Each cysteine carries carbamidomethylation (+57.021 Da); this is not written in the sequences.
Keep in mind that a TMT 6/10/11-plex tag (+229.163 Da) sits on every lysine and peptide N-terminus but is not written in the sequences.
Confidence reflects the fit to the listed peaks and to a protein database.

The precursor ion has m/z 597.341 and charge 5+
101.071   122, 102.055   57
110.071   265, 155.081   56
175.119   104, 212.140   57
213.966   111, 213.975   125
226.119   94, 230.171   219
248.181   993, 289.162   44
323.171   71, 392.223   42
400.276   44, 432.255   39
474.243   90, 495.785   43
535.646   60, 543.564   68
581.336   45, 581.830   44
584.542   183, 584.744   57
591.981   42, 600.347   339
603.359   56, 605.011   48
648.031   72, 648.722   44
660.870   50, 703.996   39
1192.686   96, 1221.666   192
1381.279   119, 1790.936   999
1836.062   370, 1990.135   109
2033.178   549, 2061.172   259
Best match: RRPEPAGGGNVSAKPGAPPQPAVSAR - high
Calculated mass: 2981.6677 Da
Bonds covered: 8 of 25
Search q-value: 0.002
Measured neutral mass: 2981.669 Da
Labelled peaks: 175.119: y1; 432.255: y4; 600.347: y6; 1221.666: b10; 660.870: b11++; 1836.062: b14; 1990.135: b16; 2061.172: b17; 2033.178: a17; 226.119: internal-PAG; 323.171: internal-PPQ; 101.071: immonium Q; 102.055: immonium E; 230.171: whole tag

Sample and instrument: The sample was taken from Homo sapiens. Sample details: material: esophageal biopsy; multiplexed: Barrett's esophagus, paired adjacent normal and non-Barrett's control biopsies. Enzyme: trypsin. Spectra were acquired on Q Exactive HF-X. The peak lists were processed by MaxQuant, which moves fragments of known charge to their 1+ m/z.